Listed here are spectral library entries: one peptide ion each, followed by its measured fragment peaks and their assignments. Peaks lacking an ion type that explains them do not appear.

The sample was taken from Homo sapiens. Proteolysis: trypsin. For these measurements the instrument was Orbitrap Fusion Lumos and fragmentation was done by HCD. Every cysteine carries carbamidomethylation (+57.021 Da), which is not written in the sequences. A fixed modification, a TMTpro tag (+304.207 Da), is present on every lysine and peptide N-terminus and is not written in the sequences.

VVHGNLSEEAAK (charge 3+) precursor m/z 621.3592
ion at 110.071, 137 (imm H) | ion at 172.072, 26 (internal GN) | ion at 217.082, 22 (internal SE) | ion at 305.214, 55 (cleaved tag)
ion at 309.130, 27 (internal HGN) | ion at 320.709, 229 (b3++) | ion at 346.124, 23 (internal SEE) | ion at 349.220, 288 (b4++)
ion at 376.288, 40 (a1) | ion at 397.236, 25 (b5-H2O++) | ion at 404.283, 151 (b1) | ion at 406.241, 999 (b5++)
ion at 451.320, 312 (y1) | ion at 453.777, 19 (b6-H2O++) | ion at 462.783, 265 (b6++) | ion at 475.357, 20 (a2)
ion at 497.294, 257 (b7-H2O++) | ion at 503.352, 358 (b2) | ion at 506.299, 132 (b7++) | ion at 522.358, 401 (y2)
ion at 561.815, 123 (b8-H2O++) | ion at 570.821, 135 (b8++) | ion at 593.395, 337 (y3) | ion at 612.416, 42 (a3)
ion at 615.356, 27 (precursor-H2O+++) | ion at 626.336, 27 (b9-H2O++) | ion at 626.831, 33 (b9-NH3++) | ion at 635.342, 184 (b9++)
ion at 640.411, 144 (b3) | ion at 662.350, 20 (b10-NH3++) | ion at 670.860, 59 (b10++) | ion at 697.433, 35 (b4)
ion at 704.427, 47 (y4-H2O) | ion at 722.437, 217 (y4) | ion at 811.475, 59 (b5) | ion at 833.469, 42 (y5-H2O)
ion at 851.478, 170 (y5) | ion at 920.501, 41 (y6-H2O) | ion at 924.559, 29 (b6) | ion at 938.511, 264 (y6)
ion at 1051.595, 46 (y7) | ion at 1222.660, 34 (y9)
Estimated confidence: 0.99

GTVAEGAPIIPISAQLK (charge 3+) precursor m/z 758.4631
ion at 169.097, 20 (internal AP) | ion at 183.149, 423 (internal PI-CO) | ion at 200.103, 24 (internal AQ) | ion at 201.087, 44 (internal AE)
ion at 211.144, 257 (internal PI) | ion at 258.108, 28 (internal AEG) | ion at 280.166, 33 (internal PIS-H2O) | ion at 298.176, 82 (internal PIS)
ion at 305.214, 27 (cleaved tag) | ion at 324.228, 80 (internal PII) | ion at 369.213, 36 (internal PISA) | ion at 451.320, 386 (y1)
ion at 463.284, 38 (b2) | ion at 497.272, 68 (internal PISAQ) | ion at 530.838, 137 (y7++) | ion at 562.352, 166 (b3)
ion at 564.404, 254 (y2) | ion at 587.381, 22 (y8++) | ion at 610.356, 37 (internal PISAQL) | ion at 633.389, 161 (b4)
ion at 675.436, 44 (y3-NH3) | ion at 692.463, 139 (y3) | ion at 762.431, 126 (b5) | ion at 763.499, 108 (y4)
ion at 819.453, 242 (b6) | ion at 833.508, 22 (y5-NH3) | ion at 850.531, 251 (y5) | ion at 862.495, 93 (a7)
ion at 872.479, 70 (b7-H2O) | ion at 890.490, 999 (b7) | ion at 963.615, 43 (y6) | ion at 987.542, 34 (b8)
ion at 1042.656, 24 (y7-H2O) | ion at 1043.648, 33 (y7-NH3) | ion at 1060.667, 558 (y7) | ion at 1072.632, 30 (a9)
ion at 1100.626, 225 (b9) | ion at 1173.751, 24 (y8) | ion at 1185.715, 22 (a10) | ion at 1213.709, 143 (b10)
Estimated confidence: 0.99